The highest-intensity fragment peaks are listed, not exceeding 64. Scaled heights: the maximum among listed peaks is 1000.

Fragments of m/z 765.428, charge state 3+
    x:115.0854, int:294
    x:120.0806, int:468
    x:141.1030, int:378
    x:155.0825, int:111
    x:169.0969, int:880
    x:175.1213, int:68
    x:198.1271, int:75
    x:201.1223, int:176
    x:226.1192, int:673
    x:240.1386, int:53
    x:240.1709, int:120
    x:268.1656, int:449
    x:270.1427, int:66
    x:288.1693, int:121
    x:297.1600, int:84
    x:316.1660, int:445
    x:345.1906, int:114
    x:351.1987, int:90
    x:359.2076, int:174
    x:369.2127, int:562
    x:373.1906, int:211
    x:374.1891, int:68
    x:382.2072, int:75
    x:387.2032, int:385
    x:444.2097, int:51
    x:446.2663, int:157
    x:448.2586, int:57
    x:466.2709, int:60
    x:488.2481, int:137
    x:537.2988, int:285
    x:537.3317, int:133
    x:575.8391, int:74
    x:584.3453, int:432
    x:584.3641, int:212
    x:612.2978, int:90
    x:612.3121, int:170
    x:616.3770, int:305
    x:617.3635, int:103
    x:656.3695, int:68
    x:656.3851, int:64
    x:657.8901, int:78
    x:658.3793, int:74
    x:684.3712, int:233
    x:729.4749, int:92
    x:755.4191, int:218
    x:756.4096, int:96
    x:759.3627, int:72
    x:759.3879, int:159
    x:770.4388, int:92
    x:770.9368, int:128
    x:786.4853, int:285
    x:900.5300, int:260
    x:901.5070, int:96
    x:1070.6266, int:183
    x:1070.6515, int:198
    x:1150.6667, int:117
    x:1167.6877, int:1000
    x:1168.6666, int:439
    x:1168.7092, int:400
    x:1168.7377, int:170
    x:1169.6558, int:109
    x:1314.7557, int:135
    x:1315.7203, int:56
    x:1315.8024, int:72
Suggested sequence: [Delta:H(2)C(2)]-AAVTPAFAPQFPGLNGLGLSIAR [45%]; or [Delta:H(2)C(2)]-AAVTPAFAPQFPGLNGLGLSLAR [45%]
Measured neutral mass: 2293.262 Da
Ions assigned (best match): 175.12 -> y1, 446.27 -> y4, 616.38 -> y6, 729.47 -> y7, 786.49 -> y8, 900.53 -> y9, 1070.63 -> y11, 1167.69 -> y12, 584.35 -> y12(2+), 1314.76 -> y13, 657.89 -> y13(2+), 770.44 -> y15(2+), 169.10 -> b2, 268.17 -> b3, 369.21 -> b4, 466.27 -> b5, 537.30 -> b6, 684.37 -> b7, 755.42 -> b8, 1150.67 -> y12-NH3, 575.84 -> y12-NH3(2+), 351.20 -> b4-H2O, 448.26 -> b5-H2O, 141.10 -> a2, 240.17 -> a3, 656.39 -> a7, 155.08 -> int. PG, 198.13 -> int. PQ-CO, 201.12 -> int. VT, 226.12 -> int. PQ, 270.14 -> int. TPA, 297.16 -> int. APQ, 316.17 -> int. PAF, 373.19 -> int. PQF, 382.21 -> int. PGLN, 387.20 -> int. PAFA, 612.31 -> int. PAFAPQ, 120.08 -> F immonium, 374.19 -> int. PQF M+1, 756.41 -> b8 M+1, 770.94 -> y15(2+) M+1, 1168.71 -> y12 M+1

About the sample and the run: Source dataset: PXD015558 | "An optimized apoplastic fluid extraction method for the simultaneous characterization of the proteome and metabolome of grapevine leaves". The sample material stems from Vitis vinifera. Sample details: material: leaf apoplastic fluid; extract: apoplastic proteins, methanol/ammonium acetate precipitated, in-gel trypsin digest. Peptides were generated by digestion with trypsin. Run on TripleTOF 6600.